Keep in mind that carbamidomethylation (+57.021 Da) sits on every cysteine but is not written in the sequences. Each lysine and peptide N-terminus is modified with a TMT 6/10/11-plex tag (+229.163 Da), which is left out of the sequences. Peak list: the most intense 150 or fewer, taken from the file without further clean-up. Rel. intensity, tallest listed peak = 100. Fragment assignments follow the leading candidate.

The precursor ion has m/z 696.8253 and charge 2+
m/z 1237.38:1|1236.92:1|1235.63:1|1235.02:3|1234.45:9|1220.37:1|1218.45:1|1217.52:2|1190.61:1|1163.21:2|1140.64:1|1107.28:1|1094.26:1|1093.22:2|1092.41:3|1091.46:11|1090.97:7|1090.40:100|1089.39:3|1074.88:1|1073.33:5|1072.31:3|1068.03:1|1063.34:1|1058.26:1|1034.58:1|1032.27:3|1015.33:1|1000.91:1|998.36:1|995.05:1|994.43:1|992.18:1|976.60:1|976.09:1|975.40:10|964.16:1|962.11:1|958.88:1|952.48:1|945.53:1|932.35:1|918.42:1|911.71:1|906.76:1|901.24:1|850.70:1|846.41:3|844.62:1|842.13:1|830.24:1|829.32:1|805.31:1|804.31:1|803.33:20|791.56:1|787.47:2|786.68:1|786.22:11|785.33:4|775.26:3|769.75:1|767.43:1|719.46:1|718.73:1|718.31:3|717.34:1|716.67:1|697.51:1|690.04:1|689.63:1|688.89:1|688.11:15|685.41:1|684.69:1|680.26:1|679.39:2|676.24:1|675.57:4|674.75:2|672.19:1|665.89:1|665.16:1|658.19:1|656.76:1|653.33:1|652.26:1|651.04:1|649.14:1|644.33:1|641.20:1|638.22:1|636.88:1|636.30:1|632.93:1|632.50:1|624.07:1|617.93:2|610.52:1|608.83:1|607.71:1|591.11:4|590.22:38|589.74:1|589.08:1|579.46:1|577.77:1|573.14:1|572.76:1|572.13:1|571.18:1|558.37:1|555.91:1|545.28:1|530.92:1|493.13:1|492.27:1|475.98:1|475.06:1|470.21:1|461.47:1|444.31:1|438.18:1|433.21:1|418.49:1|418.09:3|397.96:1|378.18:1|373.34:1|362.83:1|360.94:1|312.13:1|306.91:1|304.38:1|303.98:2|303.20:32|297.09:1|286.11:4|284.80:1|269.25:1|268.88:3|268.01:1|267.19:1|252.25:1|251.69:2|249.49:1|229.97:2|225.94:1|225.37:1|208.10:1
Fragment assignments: y2 +QR = 303.20, y3 +D = 418.09, y7 = 803.33, y9 +ND = 1032.27, b3 +MND = 590.22, b4 +Q = 718.31, b5 +G = 775.26, b6 +A = 846.41, b7 +E = 975.40, b8 +D = 1090.40, y2-17 = 286.11, y7-18 = 785.33, y7-17 = 786.22, b8-18 = 1072.31, b8-17 = 1073.33, precursor-18^2 = 688.11, b3 M+1 = 591.11, y7 M+1 = 804.31
Hits:
#1 MNDQGAEDQR	firm
Calculated mass: 1391.6302 Da; Intensity explained: 65%; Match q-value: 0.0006; Organism: Escherichia coli; Stretches of unproven order: N2-D3, Q9-R10

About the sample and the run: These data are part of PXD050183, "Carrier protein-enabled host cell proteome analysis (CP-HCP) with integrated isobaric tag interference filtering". Origin (species): Escherichia coli. Sample conditions: strain: DH5-alpha; material: cell lysate digest; medium: LB broth. The proteins had been digested by trypsin. Peptides were fragmented with CID and the spectra were recorded on Orbitrap Fusion. Low-resolution MS/MS; allow 0.5 m/z on fragment masses.